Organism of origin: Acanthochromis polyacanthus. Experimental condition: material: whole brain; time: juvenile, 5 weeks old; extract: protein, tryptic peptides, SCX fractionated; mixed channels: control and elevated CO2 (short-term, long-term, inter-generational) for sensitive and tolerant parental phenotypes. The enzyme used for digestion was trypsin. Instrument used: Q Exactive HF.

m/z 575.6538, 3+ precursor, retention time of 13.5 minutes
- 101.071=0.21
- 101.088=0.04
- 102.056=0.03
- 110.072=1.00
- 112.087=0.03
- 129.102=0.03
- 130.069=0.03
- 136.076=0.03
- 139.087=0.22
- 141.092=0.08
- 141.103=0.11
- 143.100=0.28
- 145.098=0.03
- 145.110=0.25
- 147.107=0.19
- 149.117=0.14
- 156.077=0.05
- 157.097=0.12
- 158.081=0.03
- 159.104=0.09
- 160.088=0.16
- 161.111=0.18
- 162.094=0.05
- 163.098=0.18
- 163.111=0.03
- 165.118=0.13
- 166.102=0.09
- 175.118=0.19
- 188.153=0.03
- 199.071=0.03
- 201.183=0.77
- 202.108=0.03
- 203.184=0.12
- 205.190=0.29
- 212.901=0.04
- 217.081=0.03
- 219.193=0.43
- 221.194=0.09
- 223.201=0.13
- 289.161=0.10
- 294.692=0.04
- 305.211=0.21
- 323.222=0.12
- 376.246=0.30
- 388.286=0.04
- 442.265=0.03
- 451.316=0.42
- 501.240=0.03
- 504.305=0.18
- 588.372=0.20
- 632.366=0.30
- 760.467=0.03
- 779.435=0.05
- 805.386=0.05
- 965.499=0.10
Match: (itraq8)-AQQFADTAHK(itraq8)
How sure: 99%
Other contenders: none
Mods: an iTRAQ 8-plex tag on the N-terminus and an iTRAQ 8-plex tag on K10 | Formula: C62[13C]14H121N21[15N]2O22 | Calculated monoisotopic mass: 1723.9467 Da | Precursor mass error: -4.1 ppm | Intensity explained: 37% | Cleavages seen: 7 of 9 | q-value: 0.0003 | Neutral mass: 1723.940 Da | Order not shown by the fragments: A5-D6, T7-A8
What each peak is: 101.071 [imm(Q)], 110.072 [imm(H)], 294.692 [y2^2], 305.211 [tag ion], 376.246 [b1], 451.316 [y1], 504.305 [b2], 588.372 [y2], 632.366 [b3], 760.467 [y4], 779.435 [b4], 965.499 [b6]